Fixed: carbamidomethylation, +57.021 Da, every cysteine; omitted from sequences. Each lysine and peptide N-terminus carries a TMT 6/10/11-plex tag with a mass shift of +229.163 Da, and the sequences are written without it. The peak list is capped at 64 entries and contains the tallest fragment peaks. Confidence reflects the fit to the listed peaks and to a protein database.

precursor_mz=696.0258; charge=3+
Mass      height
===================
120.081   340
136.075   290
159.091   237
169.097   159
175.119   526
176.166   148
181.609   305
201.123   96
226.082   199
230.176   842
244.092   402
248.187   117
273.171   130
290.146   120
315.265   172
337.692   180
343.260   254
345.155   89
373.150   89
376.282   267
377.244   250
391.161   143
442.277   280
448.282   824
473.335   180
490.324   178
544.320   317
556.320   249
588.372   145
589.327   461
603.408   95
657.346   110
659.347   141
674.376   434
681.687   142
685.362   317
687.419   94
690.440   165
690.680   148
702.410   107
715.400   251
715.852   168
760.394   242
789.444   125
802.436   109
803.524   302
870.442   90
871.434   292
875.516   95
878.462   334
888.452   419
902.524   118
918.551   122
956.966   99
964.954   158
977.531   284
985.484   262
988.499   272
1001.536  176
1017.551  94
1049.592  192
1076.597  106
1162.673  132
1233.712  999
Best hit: FAPEQADLNWENPAVR 99%
Mods: only the fixed ones | Molecular formula: C91[13C]4H141N24[15N]O28 | Calculated monoisotopic mass: 2085.0482 Da | Precursor mass error: +3.5 ppm | From protein: Trehalose-6-phosphate hydrolase (treC, P28904) | Organism: Escherichia coli | Precursor neutral mass: 2085.056 Da | Termini: one end was not made by the enzyme | Order not fixed by the main ion series: P3-E4, A6-D7, P13-V15
What each peak is: b2 (448.282), y1 (175.119), b4 (674.376), F immonium (120.081), y6 (685.362), y7 (871.434), y4 (442.277), b7 (988.499), y8 (985.484), b1 (377.244), y5 (556.320), W immonium (159.091), b5 (802.436)

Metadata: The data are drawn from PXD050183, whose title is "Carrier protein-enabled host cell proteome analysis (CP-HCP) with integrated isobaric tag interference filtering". In terms of species, the sample is from Escherichia coli. The protease here was trypsin. Setup: Orbitrap Fusion, HCD.